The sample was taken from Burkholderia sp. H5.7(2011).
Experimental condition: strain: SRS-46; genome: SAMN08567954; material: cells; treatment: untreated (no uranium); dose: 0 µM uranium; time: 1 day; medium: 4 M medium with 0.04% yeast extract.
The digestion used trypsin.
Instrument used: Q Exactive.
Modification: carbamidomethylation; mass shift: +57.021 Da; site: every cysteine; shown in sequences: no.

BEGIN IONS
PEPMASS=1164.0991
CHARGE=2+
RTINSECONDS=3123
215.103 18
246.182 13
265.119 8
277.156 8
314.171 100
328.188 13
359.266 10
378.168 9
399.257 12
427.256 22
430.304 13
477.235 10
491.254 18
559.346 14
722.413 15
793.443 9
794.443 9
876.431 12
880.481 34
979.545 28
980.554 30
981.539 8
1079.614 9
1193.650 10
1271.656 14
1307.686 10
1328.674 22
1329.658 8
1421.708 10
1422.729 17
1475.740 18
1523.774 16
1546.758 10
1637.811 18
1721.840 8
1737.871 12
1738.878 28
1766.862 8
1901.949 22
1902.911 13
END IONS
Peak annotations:
- 246.18: y2+ +VK
- 359.27: y3+ +L
- 430.30: y4+ +A
- 559.35: y5+ +E
- 722.41: y6+ +Y
- 793.44: y7+ +A
- 880.48: y8+ +S
- 979.55: y9+ +V
- 1737.87: y16+
- 215.10: b2+ +VD
- 314.17: b3+ +V
- 427.26: b4+ +I
- 265.12: internal-YT
- 277.16: internal-IY
- 328.19: internal-DVI
- 477.24: internal-YEAL
- 491.25: internal-DVIY
- 794.44: y7+ M+1
- 980.55: y9+ M+1
ID: VDVIYTNTDNNVVSAYEALVK
Confidence: 98%
Next best: none in contention
Chemical formula: C103H163N25O36 | Calculated mass: 2326.1693 Da | Mass error: +6.2 ppm | Matched intensity: 57% | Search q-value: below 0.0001 | Order not shown by the fragments: V1-D2, T6-V12, V20-K21